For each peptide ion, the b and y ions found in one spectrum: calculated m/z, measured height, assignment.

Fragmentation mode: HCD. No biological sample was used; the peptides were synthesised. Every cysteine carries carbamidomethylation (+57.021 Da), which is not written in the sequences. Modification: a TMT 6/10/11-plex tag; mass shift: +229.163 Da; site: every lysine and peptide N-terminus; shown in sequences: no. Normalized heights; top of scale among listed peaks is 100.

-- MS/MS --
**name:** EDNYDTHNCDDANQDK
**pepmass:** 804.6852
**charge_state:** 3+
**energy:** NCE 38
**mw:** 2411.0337
#m/z (Th), Abundance, label
359.213, 9, b1
376.276, 66, y1
474.240, 25, b2
491.303, 27, y2
552.743, 18, b7^2+
588.283, 18, b3
609.765, 29, b8^2+
619.361, 24, y3
689.780, 8, b9^2+
723.317, 15, y10^2+
733.404, 28, y4
747.294, 13, b10^2+
751.346, 12, b4
773.841, 7, y11^2+
804.441, 31, y5
804.807, 20, b11^2+
840.326, 9, b12^2+
866.373, 100, b5
897.347, 7, b13^2+
919.468, 21, y6
961.376, 3, b14^2+
967.421, 49, b6
1018.890, 4, b15^2+
1034.495, 17, y7
1104.479, 8, b7
1194.526, 12, y8
1308.569, 11, y9

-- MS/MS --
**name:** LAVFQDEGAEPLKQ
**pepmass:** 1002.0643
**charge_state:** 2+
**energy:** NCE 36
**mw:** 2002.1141
#m/z (Th), Abundance, label
343.254, 59, b1
414.291, 100, b2
504.334, 34, y2
513.360, 76, b3
617.418, 4, y3
660.428, 26, b4
714.471, 89, y4
788.487, 15, b5
843.514, 11, y5
903.514, 30, b6
914.551, 5, y6
929.030, 13, b13^2+
971.572, 15, y7
1032.556, 10, b7
1089.578, 8, b8
1100.615, 12, y8
1160.615, 12, b9
1215.642, 8, y9
1289.657, 20, b10
1343.700, 4, y10
1386.710, 1, b11
1490.769, 8, y11
1499.794, 3, b12
1589.837, 3, y12
1660.874, 3, y13

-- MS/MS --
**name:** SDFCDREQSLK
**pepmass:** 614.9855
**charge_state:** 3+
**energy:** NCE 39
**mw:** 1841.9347
#m/z (Th), Abundance, label
317.202, 18, b1
376.276, 88, y1
432.229, 100, b2
489.360, 35, y2
495.301, 88, y6^2+
505.732, 18, b6^2+
552.814, 12, y7^2+
570.253, 6, b7^2+
576.392, 53, y3
579.298, 29, b3
677.798, 6, b9^2+
704.450, 18, y4
706.364, 59, y9^2+
739.328, 18, b4
763.877, 6, y10^2+
833.493, 18, y5
854.355, 29, b5

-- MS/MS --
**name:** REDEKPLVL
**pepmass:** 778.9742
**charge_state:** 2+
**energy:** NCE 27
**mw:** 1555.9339
#m/z (Th), Abundance, label
386.271, 7, b1
441.307, 3, y4
515.314, 4, b2
558.824, 25, b5^2+
607.351, 1, b6^2+
630.341, 41, b3
663.893, 27, b7^2+
713.427, 100, b8^2+
759.383, 15, b4
798.565, 16, y5
927.608, 26, y6
1042.635, 3, y7
1116.641, 1, b5
1171.677, 3, y8

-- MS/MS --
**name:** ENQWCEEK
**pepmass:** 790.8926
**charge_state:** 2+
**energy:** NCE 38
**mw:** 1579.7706
#m/z (Th), Abundance, label
359.213, 79, b1
376.276, 90, y1
473.256, 60, b2
505.318, 57, y2
601.314, 100, b3
634.361, 42, y3
787.394, 40, b4
794.392, 75, y4
947.424, 26, b5
980.471, 46, y5
1076.467, 25, b6
1108.529, 11, y6
1205.509, 29, b7
1222.572, 29, y7

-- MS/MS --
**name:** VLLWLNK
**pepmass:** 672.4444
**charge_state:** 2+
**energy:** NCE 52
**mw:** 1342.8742
#m/z (Th), Abundance, label
329.239, 100, b1
376.276, 14, y1
442.323, 71, b2
490.319, 14, y2
555.407, 25, b3
603.403, 7, y3
741.486, 2, b4
789.482, 3, y4

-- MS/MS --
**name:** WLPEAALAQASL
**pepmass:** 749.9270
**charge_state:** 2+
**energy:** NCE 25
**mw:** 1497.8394
#m/z (Th), Abundance, label
219.134, 11, y2
290.171, 9, y3
418.230, 20, y4
489.267, 7, y5
529.334, 20, b2
755.429, 11, b4
826.466, 20, b5
897.503, 100, b6
1010.587, 57, b7
1081.624, 67, b8
1209.683, 16, b9